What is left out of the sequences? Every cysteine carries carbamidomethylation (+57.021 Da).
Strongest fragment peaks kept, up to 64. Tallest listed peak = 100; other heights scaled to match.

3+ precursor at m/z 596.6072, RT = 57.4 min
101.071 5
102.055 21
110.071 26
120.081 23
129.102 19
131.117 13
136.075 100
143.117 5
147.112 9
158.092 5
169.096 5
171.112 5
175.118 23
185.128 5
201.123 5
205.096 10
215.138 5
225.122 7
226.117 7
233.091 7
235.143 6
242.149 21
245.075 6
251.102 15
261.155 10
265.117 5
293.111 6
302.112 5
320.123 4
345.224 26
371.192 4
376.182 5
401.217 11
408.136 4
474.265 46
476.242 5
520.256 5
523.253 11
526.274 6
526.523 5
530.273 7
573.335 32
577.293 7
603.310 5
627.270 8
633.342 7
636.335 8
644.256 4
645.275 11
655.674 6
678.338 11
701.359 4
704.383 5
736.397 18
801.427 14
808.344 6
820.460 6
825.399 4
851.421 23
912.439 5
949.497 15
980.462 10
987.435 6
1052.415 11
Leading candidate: NKDQ[+0.9840]GTYEDYVEGLR
Est. probability: 65%
Close rivals: N[+0.9840]KDQGTYEDYVEGLR 30%
Protein: Myosin light polypeptide 6 (MYL6, P60660)
Residues: 80-94
Species: Homo sapiens
Precursor neutral mass: 1786.800 Da
Matched peaks (top candidate):
101.071 5 n/a
102.055 21 imm. E
110.071 26 n/a
120.081 23 n/a
129.102 19 n/a
131.117 13 n/a
136.075 100 imm. Y
143.117 5 int(GL-CO)
147.112 9 n/a
158.092 5 y1-NH3
169.096 5 n/a
171.112 5 int(GL)
175.118 23 y1
185.128 5 n/a
201.123 5 n/a
205.096 10 n/a
215.138 5 n/a
225.122 7 n/a
226.117 7 b2-NH3
233.091 7 n/a
235.143 6 n/a
242.149 21 n/a
245.075 6 int(DQ[+0.9840])
251.102 15 n/a
261.155 10 n/a
265.117 5 int(TY)
293.111 6 int(YE)
302.112 5 n/a
320.123 4 n/a
345.224 26 y3
371.192 4 n/a
376.182 5 n/a
401.217 11 n/a
408.136 4 int(YED)
474.265 46 y4
476.242 5 n/a
520.256 5 n/a
523.253 11 n/a
526.274 6 n/a
526.523 5 n/a
530.273 7 n/a
573.335 32 y5
577.293 7 n/a
603.310 5 n/a
627.270 8 b6-H2O
633.342 7 n/a
636.335 8 n/a
644.256 4 n/a
645.275 11 n/a
655.674 6 n/a
678.338 11 n/a
701.359 4 n/a
704.383 5 n/a
736.397 18 y6
801.427 14 n/a
808.344 6 b7
820.460 6 n/a
825.399 4 n/a
851.421 23 y7
912.439 5 n/a
949.497 15 n/a
980.462 10 y8
987.435 6 n/a
1052.415 11 b9

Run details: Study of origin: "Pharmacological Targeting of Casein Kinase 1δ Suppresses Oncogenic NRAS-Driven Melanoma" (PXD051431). The sample was obtained from Homo sapiens. The study asks how oncogenic NRAS Q61 mutants are stabilised in melanoma and identifies CK1δ and the deubiquitinase USP46 as regulators. Tandem affinity purification coupled to mass spectrometry was used to find interactors of FLAG-S-tagged NRAS Q61R and USP46, compared with an empty vector control, in melanoma cells. Conditions of this sample: material: cells; treatment: bait: FLAG-S-USP46; extract: tandem affinity purification (anti-FLAG then S-protein). Enzymatic digestion was performed using trypsin. The mass spectrometer used was Q Exactive, with HCD as the fragmentation method.